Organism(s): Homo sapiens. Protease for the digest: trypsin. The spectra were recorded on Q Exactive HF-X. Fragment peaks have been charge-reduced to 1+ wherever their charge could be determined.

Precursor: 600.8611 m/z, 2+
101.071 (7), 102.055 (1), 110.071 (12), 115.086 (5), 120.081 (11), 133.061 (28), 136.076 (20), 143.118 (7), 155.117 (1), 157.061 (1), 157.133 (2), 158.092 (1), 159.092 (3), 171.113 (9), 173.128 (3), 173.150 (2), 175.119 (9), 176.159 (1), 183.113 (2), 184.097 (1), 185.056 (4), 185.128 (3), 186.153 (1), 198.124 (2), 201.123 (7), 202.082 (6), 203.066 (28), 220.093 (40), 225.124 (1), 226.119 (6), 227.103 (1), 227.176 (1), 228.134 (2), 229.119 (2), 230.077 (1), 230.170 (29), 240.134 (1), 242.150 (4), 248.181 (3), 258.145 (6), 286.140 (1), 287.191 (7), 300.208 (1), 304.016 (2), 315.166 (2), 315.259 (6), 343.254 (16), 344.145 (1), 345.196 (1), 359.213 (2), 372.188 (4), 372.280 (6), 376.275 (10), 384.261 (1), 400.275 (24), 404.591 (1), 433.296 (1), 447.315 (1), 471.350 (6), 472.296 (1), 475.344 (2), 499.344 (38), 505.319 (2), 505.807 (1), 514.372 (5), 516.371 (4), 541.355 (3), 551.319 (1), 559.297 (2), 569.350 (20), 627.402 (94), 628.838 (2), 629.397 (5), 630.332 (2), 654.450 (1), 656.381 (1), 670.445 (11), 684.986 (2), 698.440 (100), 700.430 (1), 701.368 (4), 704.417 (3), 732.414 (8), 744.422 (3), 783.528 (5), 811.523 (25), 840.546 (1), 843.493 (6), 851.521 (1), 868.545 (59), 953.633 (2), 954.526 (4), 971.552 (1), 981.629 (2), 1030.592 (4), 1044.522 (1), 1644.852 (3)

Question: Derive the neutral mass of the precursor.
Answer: 1199.708 Da = 2 × (m/z − 1.00728).

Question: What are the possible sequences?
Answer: (+229.16)-GLVQALGLSN
Assignment confidence: 99%

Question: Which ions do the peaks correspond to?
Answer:
  101.071 Imm-Q
  133.061 y1+
  143.118 int. LG-CO
  157.133 int. AL-CO
  171.113 int. LG
  173.128 int. LS-CO
  183.113 int. LS-H2O
  185.128 int. AL
  201.123 int. LS
  202.082 y2-H2O+
  203.066 y2-NH3+
  220.093 y2+
  228.134 int. VQ
  230.170 tag ion
  240.134 int. GLS-H2O
  242.150 int. ALG
  258.145 int. GLS
  287.191 b1+
  315.166 y3-H2O+
  372.188 y4-H2O+
  372.280 a2+
  400.275 b2+
  471.350 a3+
  499.344 b3+
  627.402 b4+
  670.445 a5+
  698.440 b5+
  783.528 a6+
  811.523 b6+
  840.546 a7+
  851.521 b7-NH3+
  868.545 b7+
  953.633 a8+
  981.629 b8+

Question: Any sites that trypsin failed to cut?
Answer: Zero missed sites.

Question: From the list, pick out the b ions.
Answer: b1, b2, b3, b4, b5, b6, b7 and b8.

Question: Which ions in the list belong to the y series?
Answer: y1 and y2.